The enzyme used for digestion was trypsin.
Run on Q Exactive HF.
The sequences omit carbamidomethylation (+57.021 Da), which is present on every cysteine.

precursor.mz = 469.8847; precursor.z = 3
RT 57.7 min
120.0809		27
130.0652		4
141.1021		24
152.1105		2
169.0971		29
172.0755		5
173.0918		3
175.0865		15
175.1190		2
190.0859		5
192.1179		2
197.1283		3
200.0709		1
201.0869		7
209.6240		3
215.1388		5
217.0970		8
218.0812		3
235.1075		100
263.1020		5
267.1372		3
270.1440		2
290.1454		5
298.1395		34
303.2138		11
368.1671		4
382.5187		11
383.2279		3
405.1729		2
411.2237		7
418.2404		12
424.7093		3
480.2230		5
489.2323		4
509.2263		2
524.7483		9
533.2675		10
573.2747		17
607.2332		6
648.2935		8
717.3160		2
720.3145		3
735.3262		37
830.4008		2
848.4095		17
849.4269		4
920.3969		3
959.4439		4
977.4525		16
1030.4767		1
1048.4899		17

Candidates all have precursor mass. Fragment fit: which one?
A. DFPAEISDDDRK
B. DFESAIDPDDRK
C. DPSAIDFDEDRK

Choice A (DFPAEISDDDRK).

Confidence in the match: 99%
Fragment ions: 120.0809 is imm(F), 141.1021 is internal PA-CO, 152.1105 is y2++, 169.0971 is internal PA, 173.0918 is internal AE-CO, 201.0869 is internal AE, 209.6240 is y3++, 235.1075 is a2, 263.1020 is b2, 267.1372 is y4++, 298.1395 is internal PAE, 303.2138 is y2, 368.1671 is y6++, 382.5187 is y10+++, 411.2237 is internal PAEI, 418.2404 is y3, 424.7093 is y7++, 480.2230 is y8-H2O++, 489.2323 is y8++, 524.7483 is y9++, 533.2675 is y4, 573.2747 is y10++, 648.2935 is y5, 717.3160 is y6-H2O, 735.3262 is y6, 830.4008 is y7-H2O, 848.4095 is y7, 959.4439 is y8-H2O, 977.4525 is y8, 1030.4767 is y9-H2O, 1048.4899 is y9